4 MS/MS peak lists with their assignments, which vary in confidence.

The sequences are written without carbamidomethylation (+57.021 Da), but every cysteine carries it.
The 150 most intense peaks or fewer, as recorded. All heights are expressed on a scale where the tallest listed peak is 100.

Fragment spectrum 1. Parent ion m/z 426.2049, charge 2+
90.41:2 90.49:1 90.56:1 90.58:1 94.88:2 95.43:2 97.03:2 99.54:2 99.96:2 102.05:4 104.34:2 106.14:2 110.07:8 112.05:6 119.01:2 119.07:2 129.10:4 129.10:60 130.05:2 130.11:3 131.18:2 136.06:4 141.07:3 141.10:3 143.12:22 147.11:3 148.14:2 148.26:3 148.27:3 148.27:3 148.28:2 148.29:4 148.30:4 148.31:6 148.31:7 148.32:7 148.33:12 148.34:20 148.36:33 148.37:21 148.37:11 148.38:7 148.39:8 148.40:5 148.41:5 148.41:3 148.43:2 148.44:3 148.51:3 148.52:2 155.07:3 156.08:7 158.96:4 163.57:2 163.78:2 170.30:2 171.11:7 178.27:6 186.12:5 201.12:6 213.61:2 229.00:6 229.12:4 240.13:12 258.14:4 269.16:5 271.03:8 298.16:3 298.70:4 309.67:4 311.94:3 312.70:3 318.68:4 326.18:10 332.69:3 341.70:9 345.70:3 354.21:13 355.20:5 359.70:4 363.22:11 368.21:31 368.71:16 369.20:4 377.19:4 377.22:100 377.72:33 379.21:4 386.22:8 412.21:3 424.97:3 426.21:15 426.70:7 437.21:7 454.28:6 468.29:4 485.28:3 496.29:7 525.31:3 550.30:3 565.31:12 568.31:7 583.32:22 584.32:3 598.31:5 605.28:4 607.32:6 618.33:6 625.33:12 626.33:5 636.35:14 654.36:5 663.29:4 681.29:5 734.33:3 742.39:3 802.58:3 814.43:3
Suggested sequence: KQPPSS[+79.9663]K
Probability correct: 75%
Other candidates: KQPPS[+79.9663]SK - 25%
Peak assignments (best match):
y1-H2O	129.10
y1-H2O isotope	130.11
y1	147.11
b2-NH3	240.13
b3	354.21
p-H3PO4++	377.22
p-H3PO4++ isotope	377.72
p++	426.21
p++ isotope	426.70
b6-H3PO4	607.32
y6-H3PO4	625.33
y6-H3PO4 isotope	626.33

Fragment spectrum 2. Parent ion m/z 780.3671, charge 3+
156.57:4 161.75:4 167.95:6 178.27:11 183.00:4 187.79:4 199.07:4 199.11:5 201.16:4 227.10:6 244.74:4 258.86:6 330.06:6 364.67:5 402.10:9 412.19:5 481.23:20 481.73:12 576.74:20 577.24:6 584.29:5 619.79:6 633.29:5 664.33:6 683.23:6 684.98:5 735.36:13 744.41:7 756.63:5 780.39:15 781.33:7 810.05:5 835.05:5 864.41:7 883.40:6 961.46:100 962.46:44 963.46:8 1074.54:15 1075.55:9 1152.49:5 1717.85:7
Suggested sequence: unassigned

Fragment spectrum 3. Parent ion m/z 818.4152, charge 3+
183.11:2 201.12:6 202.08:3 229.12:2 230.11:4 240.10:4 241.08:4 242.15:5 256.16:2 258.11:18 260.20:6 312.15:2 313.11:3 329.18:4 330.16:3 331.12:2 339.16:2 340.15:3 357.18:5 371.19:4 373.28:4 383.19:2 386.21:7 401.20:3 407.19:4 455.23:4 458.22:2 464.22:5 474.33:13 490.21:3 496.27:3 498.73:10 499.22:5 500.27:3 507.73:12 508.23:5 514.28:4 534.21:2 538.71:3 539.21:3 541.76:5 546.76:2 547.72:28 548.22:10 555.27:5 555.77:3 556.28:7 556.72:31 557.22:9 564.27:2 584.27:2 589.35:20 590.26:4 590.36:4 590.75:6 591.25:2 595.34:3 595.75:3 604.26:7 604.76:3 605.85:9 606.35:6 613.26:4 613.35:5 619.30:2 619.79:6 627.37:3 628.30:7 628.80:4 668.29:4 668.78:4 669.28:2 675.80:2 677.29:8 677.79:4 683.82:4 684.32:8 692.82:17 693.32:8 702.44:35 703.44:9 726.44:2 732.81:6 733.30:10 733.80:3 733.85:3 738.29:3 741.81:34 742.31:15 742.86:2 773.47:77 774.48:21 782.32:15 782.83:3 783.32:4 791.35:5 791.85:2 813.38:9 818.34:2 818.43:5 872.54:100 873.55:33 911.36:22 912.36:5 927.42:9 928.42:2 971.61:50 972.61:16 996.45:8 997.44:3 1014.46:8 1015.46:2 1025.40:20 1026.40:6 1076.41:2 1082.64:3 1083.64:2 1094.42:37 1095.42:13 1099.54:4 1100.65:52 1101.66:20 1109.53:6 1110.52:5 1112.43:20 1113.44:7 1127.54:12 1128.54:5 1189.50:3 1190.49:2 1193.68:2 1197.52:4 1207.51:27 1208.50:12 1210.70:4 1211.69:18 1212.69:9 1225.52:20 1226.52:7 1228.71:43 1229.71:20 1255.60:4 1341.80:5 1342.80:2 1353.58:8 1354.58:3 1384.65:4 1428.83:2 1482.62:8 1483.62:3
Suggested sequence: RTQS[+79.9663]TQENSLQEVVAIDTLLK
Probability correct: 80%
Other candidates: RTQST[+79.9663]QENSLQEVVAIDTLLK - 15%
Peak assignments (best match):
internal SL-H2O	183.11
internal SL	201.12
internal NS	202.08
internal EV	229.12
internal TQ	230.11
internal QE-H2O	240.10
internal LQ	242.15
internal QE	258.11
y2	260.20
internal IDT-H2O	312.15
internal ENS-H2O	313.11
internal SLQ	329.18
internal IDT	330.16
internal ENS	331.12
internal QEV-H2O	339.16
internal QEV	357.18
internal LQE	371.19
y3	373.28
b3	386.21
internal AIDT	401.20
b7-H3PO4++	407.19
b4-H3PO4	455.23
internal SLQE	458.22
b8-H3PO4++	464.22
y4	474.33
b9-H3PO4++	507.73
b9-H3PO4++ isotope	508.23
b9-H2O++	547.72
b9-H2O++ isotope	548.22
b5-H3PO4	556.28
b9++	556.72
b9++ isotope	557.22
b10-H3PO4++	564.27
y5	589.35
y5 isotope	590.36
b10-H2O++	604.26
b10-H2O++ isotope	604.76
y11-H2O++	605.85
y11-H2O++ isotope	606.35
b10++	613.26
b11-H3PO4++	628.30
b11-H3PO4++ isotope	628.80
b11-H2O++	668.29
b11-NH3++	668.78
b11-NH3++ isotope	669.28
b11++	677.29
b11++ isotope	677.79
b12-H3PO4++	692.82
b12-H3PO4++ isotope	693.32
y6	702.44
y6 isotope	703.44
b12-H2O++	732.81
b12-NH3++	733.30
b12-NH3++ isotope	733.80
b12++	741.81
b12++ isotope	742.31
y7	773.47
y7 isotope	774.48
b6	782.32
b13-NH3++	782.83
b13-NH3++ isotope	783.32
b13++	791.35
b13++ isotope	791.85
b7-H3PO4	813.38
y8	872.54
y8 isotope	873.55
b7	911.36
b7 isotope	912.36
b8-H3PO4	927.42
b8-H3PO4 isotope	928.42
y9	971.61
y9 isotope	972.61
b9-H3PO4	1014.46
b9-H3PO4 isotope	1015.46
b8	1025.40
b8 isotope	1026.40
y10-H2O	1082.64
y10-H2O isotope	1083.64
b9-H2O	1094.42
b9-H2O isotope	1095.42
y10	1100.65
y10 isotope	1101.66
b9	1112.43
b9 isotope	1113.44
b10-H3PO4	1127.54
b10-H3PO4 isotope	1128.54
a10	1197.52
b10-H2O	1207.51
b10-H2O isotope	1208.50
y11-H2O	1210.70
y11-NH3	1211.69
y11-NH3 isotope	1212.69
b10	1225.52
b10 isotope	1226.52
y11	1228.71
y11 isotope	1229.71
b11-H3PO4	1255.60
y12	1341.80
y12 isotope	1342.80
b11	1353.58
b11 isotope	1354.58
b12-H3PO4	1384.65
y13	1428.83
b12	1482.62
b12 isotope	1483.62

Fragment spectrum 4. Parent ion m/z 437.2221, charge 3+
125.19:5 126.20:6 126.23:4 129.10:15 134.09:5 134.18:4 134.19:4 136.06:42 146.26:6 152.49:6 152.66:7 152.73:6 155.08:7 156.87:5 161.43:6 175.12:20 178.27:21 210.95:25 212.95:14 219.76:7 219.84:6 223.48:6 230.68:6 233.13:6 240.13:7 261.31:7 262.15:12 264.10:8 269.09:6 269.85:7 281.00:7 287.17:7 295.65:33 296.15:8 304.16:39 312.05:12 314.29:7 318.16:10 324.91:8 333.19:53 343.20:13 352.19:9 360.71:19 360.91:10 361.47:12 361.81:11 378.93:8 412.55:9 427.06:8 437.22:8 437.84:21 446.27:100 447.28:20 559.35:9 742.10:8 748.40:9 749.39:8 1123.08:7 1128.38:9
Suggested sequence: EKTQS[+79.9663]PILASR
Probability correct: 95%
Modifications: phosphorylation on S5
Mass error: +0.4 ppm
Peak assignments:
y1	175.12
b2-H2O	240.13
y2	262.15
y3	333.19
p+++	437.22
y4	446.27
y4 isotope	447.28
y5	559.35

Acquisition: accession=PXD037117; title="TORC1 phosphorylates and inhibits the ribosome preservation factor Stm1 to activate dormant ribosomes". Species listed for the study: Saccharomyces cerevisiae and Homo sapiens. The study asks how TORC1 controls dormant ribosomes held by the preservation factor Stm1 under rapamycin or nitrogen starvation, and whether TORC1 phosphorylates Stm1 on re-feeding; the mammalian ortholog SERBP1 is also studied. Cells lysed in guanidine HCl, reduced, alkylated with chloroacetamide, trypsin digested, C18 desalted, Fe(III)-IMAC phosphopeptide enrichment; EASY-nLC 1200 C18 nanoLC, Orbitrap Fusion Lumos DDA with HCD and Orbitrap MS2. The data come from Orbitrap Fusion Lumos.